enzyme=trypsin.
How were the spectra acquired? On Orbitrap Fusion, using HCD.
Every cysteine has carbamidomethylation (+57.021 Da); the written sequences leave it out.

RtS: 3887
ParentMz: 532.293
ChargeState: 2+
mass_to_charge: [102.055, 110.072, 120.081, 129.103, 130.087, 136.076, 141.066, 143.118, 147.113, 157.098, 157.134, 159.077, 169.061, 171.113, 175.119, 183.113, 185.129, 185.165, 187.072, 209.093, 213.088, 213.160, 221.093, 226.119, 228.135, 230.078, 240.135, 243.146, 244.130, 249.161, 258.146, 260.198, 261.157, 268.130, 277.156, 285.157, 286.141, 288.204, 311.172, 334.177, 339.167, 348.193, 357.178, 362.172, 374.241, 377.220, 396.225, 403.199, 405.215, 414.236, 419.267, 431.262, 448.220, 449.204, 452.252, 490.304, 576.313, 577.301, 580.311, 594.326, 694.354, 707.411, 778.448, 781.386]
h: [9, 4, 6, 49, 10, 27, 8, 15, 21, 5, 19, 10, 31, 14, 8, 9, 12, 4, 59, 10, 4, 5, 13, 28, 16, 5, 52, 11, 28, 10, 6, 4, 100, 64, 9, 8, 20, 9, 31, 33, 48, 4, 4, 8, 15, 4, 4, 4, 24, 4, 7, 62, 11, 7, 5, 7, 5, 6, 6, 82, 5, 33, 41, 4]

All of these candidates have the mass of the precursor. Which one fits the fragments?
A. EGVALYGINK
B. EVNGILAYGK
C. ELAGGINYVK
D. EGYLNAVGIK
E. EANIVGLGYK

A, that is, EGVALYGINK. b and y ions matched in the spectrum: 10 for A, 1 for B, 1 for C, 3 for D and 1 for E.

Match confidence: secure, 99%
Peaks accounted for: 102.055 a1 | 129.103 y1-H2O | 130.087 y1-NH3 | 136.076 Imm-Y | 143.118 int(VA-CO) | 147.113 y1 | 157.098 int(GV) | 157.134 int(AL-CO) | 159.077 a2 | 169.061 b2-H2O | 171.113 int(VA) | 185.129 int(AL) | 187.072 b2 | 221.093 int(YG) | 228.135 int(IN) | 243.146 y2-H2O | 244.130 y2-NH3 | 249.161 int(LY-CO) | 258.146 a3 | 261.157 y2 | 268.130 b3-H2O | 277.156 int(LY) | 285.157 int(GIN) | 286.141 b3 | 334.177 int(LYG) | 339.167 b4-H2O | 348.193 int(ALY) | 357.178 b4 | 374.241 y3 | 405.215 int(ALYG) | 414.236 y4-NH3 | 431.262 y4 | 448.220 int(YGIN) | 452.252 b5-H2O | 577.301 y5-NH3 | 594.326 y5 | 707.411 y6 | 778.448 y7